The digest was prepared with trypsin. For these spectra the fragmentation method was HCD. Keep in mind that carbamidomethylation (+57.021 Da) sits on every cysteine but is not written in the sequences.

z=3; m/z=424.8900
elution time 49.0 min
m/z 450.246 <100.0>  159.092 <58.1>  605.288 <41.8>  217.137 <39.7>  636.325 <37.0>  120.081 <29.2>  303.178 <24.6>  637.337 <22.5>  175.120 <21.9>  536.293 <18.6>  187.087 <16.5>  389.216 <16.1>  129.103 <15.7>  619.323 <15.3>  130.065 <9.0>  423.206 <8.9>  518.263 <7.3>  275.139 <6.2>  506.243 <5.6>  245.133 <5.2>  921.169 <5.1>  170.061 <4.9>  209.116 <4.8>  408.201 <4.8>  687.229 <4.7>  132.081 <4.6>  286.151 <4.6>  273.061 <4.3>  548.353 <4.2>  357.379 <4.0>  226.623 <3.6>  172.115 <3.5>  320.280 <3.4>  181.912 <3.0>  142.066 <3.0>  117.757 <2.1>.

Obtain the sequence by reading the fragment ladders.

Neutral precursor mass: 1271.648 Da, from m/z 424.8900 at charge 3+.

Stepping through the y ions from the C-terminus, beginning from water plus a proton (19.018):
y1 175.120: +156.102 = R
y2 303.178: +128.058 = Q
y3 450.246: +147.068 = F
y4 636.325: +186.079 = W
Interval from the last y ion to the full peptide (MH+): 636.33 = an unread stretch

The b-ion series, read from the N-terminus, with a start of 1.007 (one proton):
b? 423.206: +422.199 = an unread stretch
b? 536.293: +113.087 = L/I
b? 637.337: +101.044 = T

Partial sequence: <422.199>LTWFQR. L is written for L/I.

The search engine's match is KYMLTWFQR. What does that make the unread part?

The gap of 422.199 is KYM, calculated 422.199.
Its calculated mass is 1271.648 Da, and the precursor gives 1271.648.

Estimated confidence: very strong
Fragment annotation: 450.246: y3, 159.092: imm(W), 217.137: internal ML-CO, 636.325: y4, 120.081: imm(F), 303.178: y2, 637.337: b5, 175.120: y1, 536.293: b4, 619.323: b5-H2O, 423.206: b3, 275.139: b2-NH3, 245.133: internal ML, 286.151: y2-NH3